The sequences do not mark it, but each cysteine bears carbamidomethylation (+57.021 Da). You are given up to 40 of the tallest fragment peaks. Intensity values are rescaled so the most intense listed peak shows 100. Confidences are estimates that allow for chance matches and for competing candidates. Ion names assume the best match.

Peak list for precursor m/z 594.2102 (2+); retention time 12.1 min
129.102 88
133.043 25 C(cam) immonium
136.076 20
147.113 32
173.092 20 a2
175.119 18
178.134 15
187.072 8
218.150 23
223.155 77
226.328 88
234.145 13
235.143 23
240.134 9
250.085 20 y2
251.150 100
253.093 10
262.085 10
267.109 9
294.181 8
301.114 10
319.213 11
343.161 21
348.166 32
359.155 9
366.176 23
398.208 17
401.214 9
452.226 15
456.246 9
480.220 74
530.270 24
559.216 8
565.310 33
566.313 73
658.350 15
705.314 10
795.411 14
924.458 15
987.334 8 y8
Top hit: EASDKCSCCA
ID confidence: 0.60
Next best: anything else [0.40]
Observed mass: 1186.406 Da

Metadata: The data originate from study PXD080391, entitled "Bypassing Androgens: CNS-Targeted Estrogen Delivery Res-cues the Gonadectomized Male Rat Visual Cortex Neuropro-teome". The material is from Rattus norvegicus. Experimental condition: strain: Brown Norway; material: visual cortex; treatment: orchiectomy. The proteins had been digested by trypsin. Instrument for these spectra: Orbitrap Exploris 480.